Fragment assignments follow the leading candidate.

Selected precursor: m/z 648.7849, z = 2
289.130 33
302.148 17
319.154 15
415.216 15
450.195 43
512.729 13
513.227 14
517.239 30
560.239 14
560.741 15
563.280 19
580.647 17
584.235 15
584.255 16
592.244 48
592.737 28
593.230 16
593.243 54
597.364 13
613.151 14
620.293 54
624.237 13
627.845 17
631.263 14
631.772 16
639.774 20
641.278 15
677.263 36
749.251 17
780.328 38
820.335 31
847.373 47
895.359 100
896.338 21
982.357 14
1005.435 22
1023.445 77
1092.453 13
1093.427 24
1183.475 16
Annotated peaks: 319.154 y3 +DGK | 450.195 y4 +M | 563.280 y5 +I | 620.293 y6 +G | 780.328 y7 +C(cam) | 895.359 y8 +D | 1023.445 y9 +K | 1183.475 y10 +C(cam) | 592.244 y10 2+ | 517.239 b4 | 677.263 b5 +C(cam) | 847.373 b7 +GI | 1093.427 b9 +MD | 1005.435 y9-H2O | 639.774 parent-H2O 2+ | 289.130 int(C(cam)K) | 302.148 int(GIM)
Top candidate: LC(cam)KDC(cam)GIMDGK - very strong
Elemental formula: C51H89N15O18S3; Theoretical neutral mass: 1295.5672 Da; Intensity explained: 60%

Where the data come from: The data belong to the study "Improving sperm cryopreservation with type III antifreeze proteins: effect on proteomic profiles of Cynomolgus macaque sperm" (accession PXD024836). Recorded for this sample: organism: Macaca fascicularis; material: sperm. The peptides result from digestion with trypsin. Recorded on timsTOF Pro.